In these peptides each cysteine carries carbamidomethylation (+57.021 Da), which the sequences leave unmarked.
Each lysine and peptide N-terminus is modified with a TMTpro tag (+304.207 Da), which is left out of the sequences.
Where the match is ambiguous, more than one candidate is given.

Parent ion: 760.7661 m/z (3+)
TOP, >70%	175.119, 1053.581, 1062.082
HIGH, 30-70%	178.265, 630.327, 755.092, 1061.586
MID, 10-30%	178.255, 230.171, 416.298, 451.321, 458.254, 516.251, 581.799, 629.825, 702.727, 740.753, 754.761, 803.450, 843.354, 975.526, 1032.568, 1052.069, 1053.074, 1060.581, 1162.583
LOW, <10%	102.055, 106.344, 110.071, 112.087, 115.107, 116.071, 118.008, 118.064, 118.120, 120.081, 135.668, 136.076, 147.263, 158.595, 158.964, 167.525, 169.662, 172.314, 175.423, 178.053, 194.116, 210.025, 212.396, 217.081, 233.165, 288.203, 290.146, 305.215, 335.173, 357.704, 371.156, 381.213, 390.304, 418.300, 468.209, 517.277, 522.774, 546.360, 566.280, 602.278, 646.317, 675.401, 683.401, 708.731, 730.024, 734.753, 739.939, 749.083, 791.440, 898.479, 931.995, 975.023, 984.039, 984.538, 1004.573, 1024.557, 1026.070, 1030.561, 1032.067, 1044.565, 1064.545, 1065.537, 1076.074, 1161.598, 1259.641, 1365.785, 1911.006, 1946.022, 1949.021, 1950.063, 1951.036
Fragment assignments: 175.119: y1+ +R; 290.146: y2+ +D; 517.277: y4+ +LN; 646.317: y5+ +E; 458.254: y7++ +LR; 522.774: y8++ +E; 803.450: y10++ +KE; 931.995: y12++ +QE; 418.300: b1+ +L; 546.360: b2+ +Q; 675.401: b3+ +E; 1365.785: b6+ +KEE; 683.401: b6++; 739.939: b7++ +L; 1053.581: b12++; 898.479: y7-NH3+; 390.304: a1+; 754.761: p-H2O+++; 755.092: p-NH3+++; 102.055: imm E; 112.087: imm R-NH3; 305.215: whole tag
Call: LQEKEELRELNDR (confidence 99%)
Modifications: only the fixed ones; Calculated mass: 2279.2731 Da; Measured neutral mass: 2279.276 Da

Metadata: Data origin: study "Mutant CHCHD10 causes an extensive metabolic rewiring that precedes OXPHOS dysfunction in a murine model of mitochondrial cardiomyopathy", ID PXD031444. Sample origin: Mus musculus. Sample conditions: material: heart. Proteins were proteolysed with trypsin. These are HCD spectra acquired on Orbitrap Fusion Lumos.